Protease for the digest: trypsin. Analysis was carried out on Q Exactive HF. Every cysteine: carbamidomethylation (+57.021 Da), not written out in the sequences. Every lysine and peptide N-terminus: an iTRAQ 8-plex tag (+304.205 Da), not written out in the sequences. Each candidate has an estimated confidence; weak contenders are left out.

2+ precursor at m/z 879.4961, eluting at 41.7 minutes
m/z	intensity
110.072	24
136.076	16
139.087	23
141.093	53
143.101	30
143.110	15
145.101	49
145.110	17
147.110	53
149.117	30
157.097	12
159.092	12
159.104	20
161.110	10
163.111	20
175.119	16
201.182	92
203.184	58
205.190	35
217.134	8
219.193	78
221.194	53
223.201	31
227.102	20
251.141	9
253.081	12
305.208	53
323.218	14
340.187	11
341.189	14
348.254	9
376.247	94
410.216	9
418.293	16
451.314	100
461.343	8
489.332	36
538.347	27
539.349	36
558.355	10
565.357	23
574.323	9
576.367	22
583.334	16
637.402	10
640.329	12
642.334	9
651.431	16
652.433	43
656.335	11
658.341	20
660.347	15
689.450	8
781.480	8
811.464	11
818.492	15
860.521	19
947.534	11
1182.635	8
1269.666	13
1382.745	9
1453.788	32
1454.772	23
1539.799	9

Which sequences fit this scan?
AISLEESSWK
Reliability: almost certain
Not ruled out: none

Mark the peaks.
* 159.092 = immonium W
* 348.254 = a_1
* 376.247 = b_1
* 451.314 = y_1
* 461.343 = a_2
* 489.332 = b_2
* 558.355 = b_3-H2O
* 576.367 = b_3
* 637.402 = y_2
* 689.450 = b_4
* 811.464 = y_4
* 818.492 = b_5
* 947.534 = b_6
* 1182.635 = y_7
* 1269.666 = y_8
* 1382.745 = y_9